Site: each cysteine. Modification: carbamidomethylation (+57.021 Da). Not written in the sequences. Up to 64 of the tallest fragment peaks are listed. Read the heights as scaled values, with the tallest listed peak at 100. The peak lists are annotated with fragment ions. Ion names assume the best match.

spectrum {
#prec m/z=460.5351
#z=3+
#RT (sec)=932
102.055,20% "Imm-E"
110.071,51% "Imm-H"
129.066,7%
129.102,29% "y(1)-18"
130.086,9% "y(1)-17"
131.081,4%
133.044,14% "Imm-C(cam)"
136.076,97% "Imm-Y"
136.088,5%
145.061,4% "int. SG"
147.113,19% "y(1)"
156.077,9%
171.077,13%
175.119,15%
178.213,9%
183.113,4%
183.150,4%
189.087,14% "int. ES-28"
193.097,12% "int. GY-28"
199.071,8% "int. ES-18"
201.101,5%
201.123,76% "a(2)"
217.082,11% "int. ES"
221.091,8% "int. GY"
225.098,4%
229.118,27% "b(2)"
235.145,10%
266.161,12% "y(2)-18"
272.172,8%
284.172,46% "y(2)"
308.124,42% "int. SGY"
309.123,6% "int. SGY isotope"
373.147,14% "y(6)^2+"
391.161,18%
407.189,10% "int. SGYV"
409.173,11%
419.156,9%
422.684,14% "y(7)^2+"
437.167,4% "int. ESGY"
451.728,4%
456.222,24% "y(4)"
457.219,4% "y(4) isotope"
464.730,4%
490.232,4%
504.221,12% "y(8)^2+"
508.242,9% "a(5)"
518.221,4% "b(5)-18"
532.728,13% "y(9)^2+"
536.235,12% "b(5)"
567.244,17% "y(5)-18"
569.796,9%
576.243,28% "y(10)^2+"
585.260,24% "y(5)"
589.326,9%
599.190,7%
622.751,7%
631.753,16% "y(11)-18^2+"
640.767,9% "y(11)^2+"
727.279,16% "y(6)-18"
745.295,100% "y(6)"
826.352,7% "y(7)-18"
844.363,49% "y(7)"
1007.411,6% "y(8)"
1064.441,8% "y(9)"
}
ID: VESGYVCEGDHK
Assignment confidence: 99%
Modifications: only the fixed ones
Theoretical neutral mass: 1378.5823 Da
Bonds covered: 10 of 11
Precursor neutral mass: 1378.583 Da
Order not shown by the fragments: G9-D10

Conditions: Recorded for this sample: run type: standard; material: synthetic tryptic peptide pool. Instrument = Orbitrap Fusion ETD; fragmentation = HCD. No biological sample was used; the peptides were synthesised.